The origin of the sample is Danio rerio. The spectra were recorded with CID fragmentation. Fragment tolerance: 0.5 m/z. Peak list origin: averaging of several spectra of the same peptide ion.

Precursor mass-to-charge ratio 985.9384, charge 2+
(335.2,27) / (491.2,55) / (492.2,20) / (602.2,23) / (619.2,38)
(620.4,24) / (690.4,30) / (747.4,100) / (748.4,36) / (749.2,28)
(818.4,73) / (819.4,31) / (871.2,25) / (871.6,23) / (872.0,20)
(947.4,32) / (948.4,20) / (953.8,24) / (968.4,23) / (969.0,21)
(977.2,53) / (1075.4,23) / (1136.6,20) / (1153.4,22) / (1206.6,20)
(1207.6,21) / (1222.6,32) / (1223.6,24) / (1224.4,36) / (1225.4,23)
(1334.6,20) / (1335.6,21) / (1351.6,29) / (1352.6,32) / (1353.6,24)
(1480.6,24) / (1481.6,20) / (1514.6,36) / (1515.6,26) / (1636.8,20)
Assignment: TQNIYEM(+15.99)QEAGAQGVC(+57.02)R [near certain, 99%]
Modifications: oxidation on M7 and carbamidomethylation on C16
Theoretical neutral mass: 1969.8622 Da
Share of listed intensity explained: 85%
Stretches of unproven order: T1-Q2, N3-I4, G14-V15, C16-R17
Peaks accounted for:
| m/z | ion |
|---|---|
| 335.2 | y2 |
| 491.2 | y4 |
| 619.2 | y5 |
| 690.4 | y6 |
| 747.4 | y7 |
| 818.4 | y8 |
| 947.4 | y9 |
| 1075.4 | y10 |
| 1222.6 | y11 |
| 1351.6 | y12 |
| 1514.6 | y13 |
| 871.6 | y15(2+) |
| 1153.4 | b9 |
| 1224.4 | b10 |
| 1352.6 | b12 |
| 1480.6 | b13 |
| 1636.8 | b15 |
| 1206.6 | b10-H2O |
| 1207.6 | b10-NH3 |
| 1335.6 | b12-NH3 |
| 602.2 | b5-H2O or y5-NH3 |
| 1334.6 | b12-H2O or y12-NH3 |
| 977.2 | prec-H2O(2+) |
| 492.2 | y4 isotope |
| 748.4 | y7 isotope |
| 819.4 | y8 isotope |
| 948.4 | y9 isotope |
| 1223.6 | y11 isotope |
| 1225.4 | b10 isotope |
| 1353.6 | b12 isotope |
| 1481.6 | b13 isotope |
| 1515.6 | y13 isotope |